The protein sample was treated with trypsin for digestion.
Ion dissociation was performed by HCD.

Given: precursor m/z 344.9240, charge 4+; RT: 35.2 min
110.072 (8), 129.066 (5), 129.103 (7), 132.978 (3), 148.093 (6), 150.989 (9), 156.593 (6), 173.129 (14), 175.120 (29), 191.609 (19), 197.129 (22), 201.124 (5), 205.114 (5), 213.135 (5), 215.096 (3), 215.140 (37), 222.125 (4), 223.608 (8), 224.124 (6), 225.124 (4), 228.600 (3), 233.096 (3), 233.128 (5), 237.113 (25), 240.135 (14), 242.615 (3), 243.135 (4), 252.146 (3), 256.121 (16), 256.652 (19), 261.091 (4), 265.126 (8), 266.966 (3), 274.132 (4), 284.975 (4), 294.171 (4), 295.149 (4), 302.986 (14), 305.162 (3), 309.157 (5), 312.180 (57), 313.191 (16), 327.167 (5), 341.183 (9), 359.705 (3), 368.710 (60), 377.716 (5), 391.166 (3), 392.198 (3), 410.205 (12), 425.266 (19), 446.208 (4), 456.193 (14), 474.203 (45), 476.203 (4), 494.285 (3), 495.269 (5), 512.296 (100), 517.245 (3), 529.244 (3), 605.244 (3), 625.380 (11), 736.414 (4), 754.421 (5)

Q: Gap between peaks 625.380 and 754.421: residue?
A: That is a gap of 129.041, so it matches glutamate (E) (residue mass 129.043).

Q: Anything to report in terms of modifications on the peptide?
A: Yes, record oxidation on M3.

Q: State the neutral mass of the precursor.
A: 1375.667 Da, the result of (m/z minus 1.00728) times 4.

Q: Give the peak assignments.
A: 175.120 = y1 +R | 312.180 = y2 +H | 156.593 = y2++ | 425.266 = y3 +I | 213.135 = y3++ | 512.296 = y4 +S | 256.652 = y4++ | 625.380 = y5 +I | 313.191 = y5++ | 754.421 = y6 +E | 377.716 = y6++ | 252.146 = y6+++ | 294.171 = y2-H2O | 295.149 = y2-NH3 | 494.285 = y4-H2O | 495.269 = y4-NH3 | 736.414 = y6-H2O | 368.710 = y6-H2O++ | 240.135 = b2-H2O | 341.183 = b3-CH4SO | 474.203 = b4-H2O | 605.244 = b5-H2O | 173.129 = internal IS-CO | 201.124 = internal IS | 215.140 = internal EI-CO | 225.124 = internal EI-H2O | 233.096 = internal ME-CO | 243.135 = internal EI | 261.091 = internal ME | 110.072 = imm(H)

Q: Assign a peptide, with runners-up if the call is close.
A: EKM(+15.99)SMEISIHR
Confidence in the match: fairly high, 90%
Lower-ranked matches: EKMSM(+15.99)EISIHR (very low, 5%)

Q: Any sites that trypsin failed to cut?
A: Number missed: 1, directly after K2.

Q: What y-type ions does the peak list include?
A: y1, y2, y3, y4, y5 and y6.